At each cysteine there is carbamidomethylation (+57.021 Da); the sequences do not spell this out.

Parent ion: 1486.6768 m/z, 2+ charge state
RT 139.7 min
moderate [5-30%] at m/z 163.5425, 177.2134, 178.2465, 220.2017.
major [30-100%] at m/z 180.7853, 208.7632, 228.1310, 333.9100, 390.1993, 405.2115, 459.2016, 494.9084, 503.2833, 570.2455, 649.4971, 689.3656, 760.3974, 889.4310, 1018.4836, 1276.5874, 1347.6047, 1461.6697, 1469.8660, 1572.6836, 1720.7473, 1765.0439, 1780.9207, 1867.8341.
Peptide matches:
- LEESLEYLQFMQNAEEEEAWINEK [high]
Intensity explained: 64%
Backbone bonds with an ion: 12 of 23
Taxon: Homo sapiens
Precursor neutral mass: 2971.339 Da
Peak annotations:
390.20  y3
503.28  y4
689.37  y5
760.40  y6
889.43  y7
1018.48  y8
1276.59  y10
1347.60  y11
1461.67  y12
1720.75  y14
1867.83  y15
459.20  b4
1572.68  y13-NH3
405.21  internal-YLQ

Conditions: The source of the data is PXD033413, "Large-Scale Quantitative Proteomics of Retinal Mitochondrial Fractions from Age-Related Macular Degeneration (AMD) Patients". Organism: Homo sapiens. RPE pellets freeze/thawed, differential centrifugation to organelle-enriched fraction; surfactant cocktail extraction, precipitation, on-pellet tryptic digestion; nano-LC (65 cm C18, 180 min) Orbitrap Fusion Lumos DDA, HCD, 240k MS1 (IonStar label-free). Conditions of this sample: material: retinal pigment epithelium, organelle-enriched fraction; clinical group: early AMD (Minnesota Grading System stage 2). The digestion used trypsin. Instrument: Orbitrap Fusion Lumos.